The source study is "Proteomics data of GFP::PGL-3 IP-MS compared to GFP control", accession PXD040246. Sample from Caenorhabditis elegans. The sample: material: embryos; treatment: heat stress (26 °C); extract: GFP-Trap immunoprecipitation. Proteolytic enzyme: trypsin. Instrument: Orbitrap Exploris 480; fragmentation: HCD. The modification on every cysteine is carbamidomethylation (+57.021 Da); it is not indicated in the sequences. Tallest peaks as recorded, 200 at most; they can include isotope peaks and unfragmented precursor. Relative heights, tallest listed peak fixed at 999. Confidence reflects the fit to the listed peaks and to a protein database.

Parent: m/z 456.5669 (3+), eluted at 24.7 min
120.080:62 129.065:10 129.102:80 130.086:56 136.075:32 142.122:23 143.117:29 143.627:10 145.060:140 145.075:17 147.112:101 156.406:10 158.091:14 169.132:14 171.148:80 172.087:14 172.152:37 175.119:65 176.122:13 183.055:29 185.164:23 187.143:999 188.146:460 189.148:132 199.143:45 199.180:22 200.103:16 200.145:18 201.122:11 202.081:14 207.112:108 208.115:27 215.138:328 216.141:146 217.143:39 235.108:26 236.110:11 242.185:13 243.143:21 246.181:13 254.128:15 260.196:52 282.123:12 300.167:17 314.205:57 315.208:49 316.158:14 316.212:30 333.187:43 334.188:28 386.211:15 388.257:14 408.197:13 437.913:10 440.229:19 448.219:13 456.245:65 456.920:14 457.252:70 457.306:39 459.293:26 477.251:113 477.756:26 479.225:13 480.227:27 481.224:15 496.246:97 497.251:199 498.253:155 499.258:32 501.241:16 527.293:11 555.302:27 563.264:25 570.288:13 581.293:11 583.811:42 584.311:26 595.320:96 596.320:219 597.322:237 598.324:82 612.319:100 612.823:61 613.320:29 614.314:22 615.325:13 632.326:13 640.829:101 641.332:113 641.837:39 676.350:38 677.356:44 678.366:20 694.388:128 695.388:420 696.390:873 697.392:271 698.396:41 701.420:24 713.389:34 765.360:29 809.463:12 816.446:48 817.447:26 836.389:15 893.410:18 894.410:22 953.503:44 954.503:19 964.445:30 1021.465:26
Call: SGGGGVHDELAQLK (prob. 99%)
Elemental formula: C57H94N18O21; Calculated monoisotopic mass: 1366.6841 Da; Mass error: -3.8 ppm; Intensity explained: 17%; Bonds covered: 11 of 13; From protein: LIM zinc-binding domain-containing protein (tag-273, A0A061AD47); Species: Caenorhabditis elegans; Measured neutral mass: 1366.679 Da
Annotation:
129.102 → y1-H2O
130.086 → y1-NH3
145.060 → b2
147.112 → y1
202.081 → b3
242.185 → y2-H2O
260.196 → y2
388.257 → y3
459.293 → y4
477.251 → y8++
477.756 → y8++ isotope
555.302 → y10++
583.811 → y11++
584.311 → y11++ isotope
612.319 → y12++
612.823 → y12++ isotope
613.320 → y12++ 2nd isotope
632.326 → y13-NH3++
640.829 → y13++
641.332 → y13++ isotope
641.837 → y13++ 2nd isotope
701.420 → y6
816.446 → y7
817.447 → y7 isotope
953.503 → y8
954.503 → y8 isotope